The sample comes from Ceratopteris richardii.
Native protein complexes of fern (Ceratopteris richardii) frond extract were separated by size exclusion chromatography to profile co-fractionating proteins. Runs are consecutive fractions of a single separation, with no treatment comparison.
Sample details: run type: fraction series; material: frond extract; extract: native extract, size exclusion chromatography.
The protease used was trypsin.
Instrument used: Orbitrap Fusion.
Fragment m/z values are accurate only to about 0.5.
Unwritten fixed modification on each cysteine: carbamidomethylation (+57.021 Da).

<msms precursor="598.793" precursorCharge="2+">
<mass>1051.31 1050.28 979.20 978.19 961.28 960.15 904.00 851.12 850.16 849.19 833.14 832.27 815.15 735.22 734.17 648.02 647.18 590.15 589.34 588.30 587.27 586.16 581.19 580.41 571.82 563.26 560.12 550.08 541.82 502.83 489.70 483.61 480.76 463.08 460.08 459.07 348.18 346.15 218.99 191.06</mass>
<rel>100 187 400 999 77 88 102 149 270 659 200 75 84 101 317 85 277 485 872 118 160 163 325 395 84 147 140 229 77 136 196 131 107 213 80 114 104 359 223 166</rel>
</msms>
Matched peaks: y3 +AQK = 346.15, y4 +I = 459.07, y5 +T = 560.12, y6 +S = 647.18, y7 +S = 734.17, y8 +D = 849.19, y9 +E = 978.19, y9++ = 489.70, y10++ +F = 563.26, b2 +AF = 218.99, b3 +E = 348.18, b4 +D = 463.08, b5 +S = 550.08, b10 = 1050.28, y8-NH3 = 832.27, y9-H2O++ = 480.76, b8-H2O = 833.14, a2 = 191.06, p-H2O++ = 589.34, y6 isotope = 648.02, y7 isotope = 735.22, y8 isotope = 850.16, y9 isotope = 979.20, b10 isotope = 1051.31
Assignment: AFEDSSTIAQK
Probability correct: 99%
Elemental formula: C51H81N13O20 | Monoisotopic mass: 1195.5721 Da | Matched intensity: 71% | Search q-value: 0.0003 | Protein match: Profilin (KP509_04G073200, A0A8T2UY31) | Protein's organism: Ceratopteris richardii | Neutral mass: 1195.571 Da | Stretches of unproven order: A9-Q10